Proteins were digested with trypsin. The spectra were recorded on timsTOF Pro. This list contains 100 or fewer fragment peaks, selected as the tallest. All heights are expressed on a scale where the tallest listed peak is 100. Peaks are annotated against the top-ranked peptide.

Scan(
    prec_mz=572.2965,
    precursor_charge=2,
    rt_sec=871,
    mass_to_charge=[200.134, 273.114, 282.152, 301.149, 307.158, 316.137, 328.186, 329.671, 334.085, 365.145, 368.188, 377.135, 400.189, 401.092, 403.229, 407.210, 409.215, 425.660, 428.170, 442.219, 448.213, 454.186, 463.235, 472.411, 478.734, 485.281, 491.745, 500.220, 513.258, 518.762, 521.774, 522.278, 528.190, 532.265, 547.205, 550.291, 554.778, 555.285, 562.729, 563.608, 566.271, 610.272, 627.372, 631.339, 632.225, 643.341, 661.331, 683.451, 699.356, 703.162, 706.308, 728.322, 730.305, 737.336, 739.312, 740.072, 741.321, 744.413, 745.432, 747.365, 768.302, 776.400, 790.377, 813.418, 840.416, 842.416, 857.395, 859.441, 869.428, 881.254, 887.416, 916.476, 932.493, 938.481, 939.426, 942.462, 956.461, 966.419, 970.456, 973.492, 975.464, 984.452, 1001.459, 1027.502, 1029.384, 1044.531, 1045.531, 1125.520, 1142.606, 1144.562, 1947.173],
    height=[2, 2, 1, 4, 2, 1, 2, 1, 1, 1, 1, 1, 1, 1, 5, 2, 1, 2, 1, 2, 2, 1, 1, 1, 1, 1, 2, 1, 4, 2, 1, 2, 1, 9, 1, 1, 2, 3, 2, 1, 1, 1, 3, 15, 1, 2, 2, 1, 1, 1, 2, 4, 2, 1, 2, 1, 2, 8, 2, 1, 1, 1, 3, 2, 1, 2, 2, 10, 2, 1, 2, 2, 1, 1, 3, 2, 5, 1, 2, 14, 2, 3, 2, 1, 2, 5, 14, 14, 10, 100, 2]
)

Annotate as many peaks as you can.
403.229: y4; 532.265: y5; 631.339: y6; 744.413: y7; 859.441: y8; 973.492: y9; 1044.531: y10; 400.189: b4; 513.258: b5; 842.416: y8-NH3; 956.461: y9-NH3; 478.734: y9-NH3²⁺; 1027.502: y10-NH3; 328.186: internal DLV

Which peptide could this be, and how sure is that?
- VANDLVENAAK (99%)